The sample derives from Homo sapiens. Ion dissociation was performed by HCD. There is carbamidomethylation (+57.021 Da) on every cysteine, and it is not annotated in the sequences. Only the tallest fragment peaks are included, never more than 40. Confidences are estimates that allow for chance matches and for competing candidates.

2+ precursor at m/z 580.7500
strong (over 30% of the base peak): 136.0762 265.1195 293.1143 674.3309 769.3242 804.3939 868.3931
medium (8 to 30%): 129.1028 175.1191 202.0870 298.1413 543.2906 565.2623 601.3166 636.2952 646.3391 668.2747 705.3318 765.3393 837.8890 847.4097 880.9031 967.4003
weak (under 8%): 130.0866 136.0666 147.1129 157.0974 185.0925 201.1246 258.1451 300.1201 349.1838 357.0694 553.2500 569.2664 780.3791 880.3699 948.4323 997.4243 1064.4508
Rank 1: YEVTDMM(ox)QK
Match confidence: 45%
Close rivals: YEVTDM(ox)MQK (40%)
Same sequence; the site is what is uncertain.
Measured neutral mass: 1159.485 Da
Peak assignments for the leading candidate:
y1+ 147.1129
y4+ 553.2500
y5+ 668.2747
y6+ 769.3242
y7+ 868.3931
y8+ 997.4243
b2+ 293.1143
y1-H2O+ 129.1028
y1-NH3+ 130.0866
y2-NH3+ 258.1451
y7-CH4SO+ 804.3939
a2+ 265.1195
int VT 201.1246
imm(Y) 136.0762